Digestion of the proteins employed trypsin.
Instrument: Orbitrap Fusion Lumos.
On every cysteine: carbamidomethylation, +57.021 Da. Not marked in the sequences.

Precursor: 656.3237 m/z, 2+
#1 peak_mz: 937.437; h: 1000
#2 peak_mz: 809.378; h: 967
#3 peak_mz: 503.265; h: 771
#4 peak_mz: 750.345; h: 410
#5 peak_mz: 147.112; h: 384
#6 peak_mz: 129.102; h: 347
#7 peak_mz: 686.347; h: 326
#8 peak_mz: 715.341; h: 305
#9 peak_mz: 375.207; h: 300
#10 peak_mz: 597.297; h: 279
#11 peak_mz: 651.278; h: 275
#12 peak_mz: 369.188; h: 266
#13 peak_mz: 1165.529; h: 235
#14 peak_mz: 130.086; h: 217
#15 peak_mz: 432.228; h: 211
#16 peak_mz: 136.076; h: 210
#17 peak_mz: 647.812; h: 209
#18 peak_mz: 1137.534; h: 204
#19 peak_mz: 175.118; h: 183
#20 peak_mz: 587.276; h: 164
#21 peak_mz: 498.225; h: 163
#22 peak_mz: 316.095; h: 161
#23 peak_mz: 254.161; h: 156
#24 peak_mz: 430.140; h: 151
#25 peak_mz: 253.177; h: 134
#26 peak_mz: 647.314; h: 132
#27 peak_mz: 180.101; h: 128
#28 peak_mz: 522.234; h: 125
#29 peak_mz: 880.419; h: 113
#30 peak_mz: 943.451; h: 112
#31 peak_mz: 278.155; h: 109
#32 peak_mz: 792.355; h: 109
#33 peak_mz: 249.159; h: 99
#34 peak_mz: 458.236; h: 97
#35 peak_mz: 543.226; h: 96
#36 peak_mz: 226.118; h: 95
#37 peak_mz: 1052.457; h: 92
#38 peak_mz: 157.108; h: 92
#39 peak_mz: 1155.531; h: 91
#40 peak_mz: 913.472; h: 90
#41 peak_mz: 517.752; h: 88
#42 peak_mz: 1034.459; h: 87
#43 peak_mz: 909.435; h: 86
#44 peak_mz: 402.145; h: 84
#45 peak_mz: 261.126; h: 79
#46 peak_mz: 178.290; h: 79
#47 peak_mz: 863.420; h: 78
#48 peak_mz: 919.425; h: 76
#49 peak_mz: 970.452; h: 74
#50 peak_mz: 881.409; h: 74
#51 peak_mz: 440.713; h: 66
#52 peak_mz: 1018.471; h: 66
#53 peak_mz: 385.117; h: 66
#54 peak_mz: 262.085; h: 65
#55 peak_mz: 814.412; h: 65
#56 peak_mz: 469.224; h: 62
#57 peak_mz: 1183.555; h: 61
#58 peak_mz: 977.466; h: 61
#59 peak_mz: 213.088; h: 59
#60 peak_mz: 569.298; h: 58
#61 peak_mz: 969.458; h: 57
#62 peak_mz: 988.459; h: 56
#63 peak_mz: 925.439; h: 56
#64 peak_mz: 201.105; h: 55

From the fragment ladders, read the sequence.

For the precursor at m/z 656.3237 in charge state 2+, the neutral mass is 1310.633 Da.

Starting from water plus a proton (19.018), the y series reads from the C-terminus:
y1 147.112: +128.094 = K
y2 278.155: +131.043 = M
y3 375.207: +97.052 = P
y4 432.228: +57.021 = G
y5 503.265: +71.037 = A
y7 715.341: +212.076 = a gap consistent with D + P
y8 814.412: +99.071 = V
y9 943.451: +129.039 = E
y11 1155.531: +212.080 = a gap consistent with D + P
From the final y ion to the whole peptide (MH+): 156.11 = R

b-ion series, N-terminus onward, starting at 1.007 (a proton):
b2 254.161: +253.154 = a gap consistent with P + R
b3 369.188: +115.027 = D
b4 498.225: +129.037 = E
b5 597.297: +99.072 = V
b7 809.378: +212.081 = a gap consistent with D + P
b8 880.419: +71.041 = A
b9 937.437: +57.018 = G
b11 1165.529: +228.092 = a gap consistent with D + L/I, or E + V, or M + P, or N + N
(MH+ - H2O) less the final b ion: 128.10 = K

Between the cleavages of b 254.161 and y 1155.531, by the precursor mass: 97.04 = P

Together the steps give RPDEV(212.081 Da)AGPMK, with each open stretch written as its mass.

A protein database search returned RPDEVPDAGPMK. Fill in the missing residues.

212.081: PD, 212.080 by calculation
Its calculated mass is 1310.629 Da, and the precursor gives 1310.633.

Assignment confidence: 99%
Peak identities: 937.437 is b9 | 809.378 is b7 | 503.265 is y5 | 147.112 is y1 | 129.102 is y1-H2O | 715.341 is y7 | 375.207 is y3 | 597.297 is b5 | 369.188 is b3 | 1165.529 is b11 | 130.086 is y1-NH3 | 432.228 is y4 | 647.812 is parent-NH3(2+) | 1137.534 is y11-H2O | 498.225 is b4 | 254.161 is b2 | 647.314 is parent-H2O(2+) | 880.419 is b8 | 943.451 is y9 | 278.155 is y2 | 792.355 is b7-NH3 | 226.118 is internal AGP | 1155.531 is y11 | 517.752 is b10(2+) | 261.126 is y2-NH3 | 919.425 is b9-H2O | 440.713 is b8(2+) | 814.412 is y8 | 469.224 is b9(2+) | 213.088 is internal PD | 925.439 is y9-H2O